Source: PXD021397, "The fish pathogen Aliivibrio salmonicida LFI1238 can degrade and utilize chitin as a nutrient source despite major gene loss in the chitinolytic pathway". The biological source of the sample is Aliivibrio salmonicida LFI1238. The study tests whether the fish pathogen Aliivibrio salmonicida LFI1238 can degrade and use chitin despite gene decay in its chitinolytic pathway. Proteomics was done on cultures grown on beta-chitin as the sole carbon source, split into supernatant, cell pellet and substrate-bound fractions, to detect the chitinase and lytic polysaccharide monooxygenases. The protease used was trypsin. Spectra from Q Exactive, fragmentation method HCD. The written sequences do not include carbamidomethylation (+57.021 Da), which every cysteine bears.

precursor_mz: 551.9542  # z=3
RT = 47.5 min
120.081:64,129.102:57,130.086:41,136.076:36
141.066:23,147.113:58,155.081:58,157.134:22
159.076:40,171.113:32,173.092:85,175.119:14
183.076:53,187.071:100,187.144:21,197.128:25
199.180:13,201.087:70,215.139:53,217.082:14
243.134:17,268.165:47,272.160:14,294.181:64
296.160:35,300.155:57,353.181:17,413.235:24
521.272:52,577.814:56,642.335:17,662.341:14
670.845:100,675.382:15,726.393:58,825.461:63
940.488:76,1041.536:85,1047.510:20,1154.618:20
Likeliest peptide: EAIGELTDVFREFK, confident
Modified residues: none
Formula: C75H116N18O24
Monoisotopic mass: 1652.8410 Da
Explained intensity: 84%
Bonds covered: 10 of 13
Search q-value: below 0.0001
Protein match: RNA polymerase sigma factor RpoD (rpoD, B6EM18)
Species: Aliivibrio salmonicida
Peaks accounted for: 120.081 is immonium F; 129.102 is y1-H2O; 130.086 is y1-NH3; 147.113 is y1; 159.076 is GE-CO internal; 171.113 is IG internal; 173.092 is a2; 183.076 is b2-H2O; 187.071 is GE internal; 187.144 is LT-CO internal; 197.128 is LT-H2O internal; 201.087 is b2; 215.139 is LT internal; 217.082 is TD internal; 243.134 is EL internal; 294.181 is y2; 296.160 is b3-H2O; 300.155 is IGE internal; 353.181 is b4-H2O; 413.235 is y6 2+; 521.272 is y8 2+; 577.814 is y9 2+; 642.335 is y10 2+; 670.845 is y11 2+; 726.393 is y5; 825.461 is y6; 940.488 is y7; 1041.536 is y8; 1154.618 is y9